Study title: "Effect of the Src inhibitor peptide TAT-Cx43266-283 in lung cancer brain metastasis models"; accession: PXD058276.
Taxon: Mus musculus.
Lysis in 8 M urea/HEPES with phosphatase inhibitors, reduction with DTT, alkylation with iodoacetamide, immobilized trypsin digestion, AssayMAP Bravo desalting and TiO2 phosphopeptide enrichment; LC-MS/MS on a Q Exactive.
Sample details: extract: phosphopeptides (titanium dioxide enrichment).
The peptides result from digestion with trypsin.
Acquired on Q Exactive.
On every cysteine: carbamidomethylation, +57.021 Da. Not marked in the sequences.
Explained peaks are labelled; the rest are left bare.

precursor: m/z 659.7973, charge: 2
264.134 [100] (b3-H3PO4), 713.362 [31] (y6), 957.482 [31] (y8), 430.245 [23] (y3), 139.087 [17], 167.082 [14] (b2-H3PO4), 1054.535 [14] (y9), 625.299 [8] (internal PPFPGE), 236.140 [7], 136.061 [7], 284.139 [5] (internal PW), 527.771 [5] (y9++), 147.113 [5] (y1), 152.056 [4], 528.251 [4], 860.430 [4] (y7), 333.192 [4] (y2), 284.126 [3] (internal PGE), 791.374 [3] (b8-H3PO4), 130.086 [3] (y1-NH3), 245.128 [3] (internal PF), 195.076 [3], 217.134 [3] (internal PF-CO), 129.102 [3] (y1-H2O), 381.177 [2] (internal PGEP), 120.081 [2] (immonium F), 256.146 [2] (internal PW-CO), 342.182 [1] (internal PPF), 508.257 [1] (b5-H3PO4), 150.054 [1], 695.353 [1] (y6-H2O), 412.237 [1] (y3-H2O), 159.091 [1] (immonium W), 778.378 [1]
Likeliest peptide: S(ph)PPPFPGEPWK
Confidence: 0.99
Modifications: phosphorylation on S1; Monoisotopic mass: 1317.5795 Da; Precursor mass error: +0.4 ppm; Species: Mus musculus; Measured neutral mass: 1317.580 Da; Stretches of unproven order: S1-P2, P6-E8